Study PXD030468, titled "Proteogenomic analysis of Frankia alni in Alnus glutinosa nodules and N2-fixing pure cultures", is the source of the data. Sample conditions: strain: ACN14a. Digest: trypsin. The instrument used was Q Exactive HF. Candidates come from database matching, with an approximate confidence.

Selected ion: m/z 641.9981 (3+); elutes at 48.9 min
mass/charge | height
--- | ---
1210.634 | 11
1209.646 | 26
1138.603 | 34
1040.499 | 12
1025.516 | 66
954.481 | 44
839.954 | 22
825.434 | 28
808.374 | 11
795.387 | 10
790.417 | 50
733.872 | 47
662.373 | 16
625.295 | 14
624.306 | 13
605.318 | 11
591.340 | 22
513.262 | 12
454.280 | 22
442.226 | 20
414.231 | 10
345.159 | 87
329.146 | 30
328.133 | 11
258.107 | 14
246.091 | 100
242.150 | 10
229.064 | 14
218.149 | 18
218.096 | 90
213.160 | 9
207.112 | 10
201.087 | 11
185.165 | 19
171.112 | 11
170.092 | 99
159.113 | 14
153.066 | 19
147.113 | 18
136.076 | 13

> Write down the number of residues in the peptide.
The peptide is 18 residues long.

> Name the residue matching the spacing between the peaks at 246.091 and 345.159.
With a residue mass of 99.068, valine (V) matches the gap of 99.068.

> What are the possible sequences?
NMVLGAEALAEYAHHVAK, secure

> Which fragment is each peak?
147.11: y1 +K
218.15: y2 +A
159.11: y3^2 +V
454.28: y4 +H
591.34: y5 +H
662.37: y6 +A
825.43: y7 +Y
954.48: y8 +E
1025.52: y9 +A
513.26: y9^2
1138.60: y10 +L
1209.65: y11 +A
605.32: y11^2
733.87: y14^2 +GAE
790.42: y15^2 +L
839.95: y16^2 +V
246.09: b2 +NM
345.16: b3 +V
229.06: b2-17
328.13: b3-17
795.39: b15-18^2
218.10: a2
171.11: int. LG
185.17: int. VL-28
201.09: int. AE
213.16: int. VL
242.15: int. LGA
258.11: int. GAE
329.15: int. GAEA
136.08: imm Y